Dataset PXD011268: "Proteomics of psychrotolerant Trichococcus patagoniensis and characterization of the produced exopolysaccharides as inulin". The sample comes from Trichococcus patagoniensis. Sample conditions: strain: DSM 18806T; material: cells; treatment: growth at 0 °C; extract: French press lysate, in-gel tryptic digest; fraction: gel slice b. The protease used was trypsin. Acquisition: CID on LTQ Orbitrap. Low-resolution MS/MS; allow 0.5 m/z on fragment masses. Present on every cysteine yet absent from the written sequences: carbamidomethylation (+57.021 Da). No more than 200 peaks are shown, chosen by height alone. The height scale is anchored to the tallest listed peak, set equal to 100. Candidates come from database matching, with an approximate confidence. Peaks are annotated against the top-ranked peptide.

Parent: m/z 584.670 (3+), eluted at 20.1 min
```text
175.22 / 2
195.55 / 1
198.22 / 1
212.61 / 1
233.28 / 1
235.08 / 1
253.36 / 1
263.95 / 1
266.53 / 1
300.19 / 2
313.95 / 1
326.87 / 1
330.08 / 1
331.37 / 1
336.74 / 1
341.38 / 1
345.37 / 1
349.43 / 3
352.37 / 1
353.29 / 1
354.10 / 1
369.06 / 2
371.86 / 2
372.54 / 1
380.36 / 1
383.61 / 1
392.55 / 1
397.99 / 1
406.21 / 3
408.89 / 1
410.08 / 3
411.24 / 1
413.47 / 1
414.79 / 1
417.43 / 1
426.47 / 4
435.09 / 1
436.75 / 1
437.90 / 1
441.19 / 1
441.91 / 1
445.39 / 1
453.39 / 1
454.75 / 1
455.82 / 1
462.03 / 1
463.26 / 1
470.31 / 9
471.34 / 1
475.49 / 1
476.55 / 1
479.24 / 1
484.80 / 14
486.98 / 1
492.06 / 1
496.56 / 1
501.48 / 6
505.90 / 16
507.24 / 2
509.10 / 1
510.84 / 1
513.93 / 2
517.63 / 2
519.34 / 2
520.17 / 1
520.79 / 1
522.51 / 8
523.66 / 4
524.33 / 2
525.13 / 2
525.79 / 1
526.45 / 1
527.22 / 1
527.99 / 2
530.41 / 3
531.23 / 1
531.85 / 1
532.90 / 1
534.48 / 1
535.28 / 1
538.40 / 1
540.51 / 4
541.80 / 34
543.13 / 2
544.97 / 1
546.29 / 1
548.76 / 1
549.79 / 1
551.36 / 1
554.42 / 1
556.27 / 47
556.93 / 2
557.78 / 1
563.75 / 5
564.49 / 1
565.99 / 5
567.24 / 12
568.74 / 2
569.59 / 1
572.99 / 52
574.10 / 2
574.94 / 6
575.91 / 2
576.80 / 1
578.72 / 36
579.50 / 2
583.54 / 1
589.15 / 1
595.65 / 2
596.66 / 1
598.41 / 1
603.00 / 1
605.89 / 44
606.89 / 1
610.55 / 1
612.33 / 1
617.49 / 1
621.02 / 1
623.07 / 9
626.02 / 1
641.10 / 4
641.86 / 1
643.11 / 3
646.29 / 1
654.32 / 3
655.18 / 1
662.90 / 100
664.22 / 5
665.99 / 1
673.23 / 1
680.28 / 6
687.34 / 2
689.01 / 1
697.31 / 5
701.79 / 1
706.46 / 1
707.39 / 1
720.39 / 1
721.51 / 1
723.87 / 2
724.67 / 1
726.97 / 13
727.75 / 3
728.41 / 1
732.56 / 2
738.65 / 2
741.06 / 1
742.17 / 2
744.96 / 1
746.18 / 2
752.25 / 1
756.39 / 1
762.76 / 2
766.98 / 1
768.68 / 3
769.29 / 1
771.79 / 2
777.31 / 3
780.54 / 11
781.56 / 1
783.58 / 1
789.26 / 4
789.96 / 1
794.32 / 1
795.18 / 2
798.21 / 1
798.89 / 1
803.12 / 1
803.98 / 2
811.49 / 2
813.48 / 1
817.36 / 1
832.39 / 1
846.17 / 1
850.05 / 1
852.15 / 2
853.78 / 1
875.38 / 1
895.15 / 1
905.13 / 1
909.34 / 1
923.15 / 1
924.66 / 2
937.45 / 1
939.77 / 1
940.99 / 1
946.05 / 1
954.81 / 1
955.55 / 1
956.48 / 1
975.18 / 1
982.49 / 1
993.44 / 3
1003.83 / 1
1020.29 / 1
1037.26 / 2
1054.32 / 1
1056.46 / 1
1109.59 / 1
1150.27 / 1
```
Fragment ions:
662.90 → y13^2
556.27 → y11^2
605.89 → y12^2
578.72 → parent-H2O^3
541.80 → y16^3
505.90 → y10^2
484.80 → y14^3
726.97 → y14^2
780.54 → b16-H2O^2
623.07 → b6-H2O
470.31 → y9^2
680.28 → y6-NH3
697.31 → y6
789.26 → b16^2
406.21 → y7^2
410.08 → b4-H2O
525.13 → b5-NH3
300.19 → b3
742.17 → b7
811.49 → y7
411.24 → b4-H2O isotope
Proposed peptide: EGLKNVTAGANPVGIRR, 0.99
Modified residues: none | Formula: C74H130N26O23 | Calculated monoisotopic mass: 1750.9802 Da | Bond coverage: 10 of 16 | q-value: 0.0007 | Protein: Chaperonin GroEL (groEL, A0A2T5I8C0) | Species: Trichococcus patagoniensis | Order not shown by the fragments: G2-L3, G9-A10, P12-R16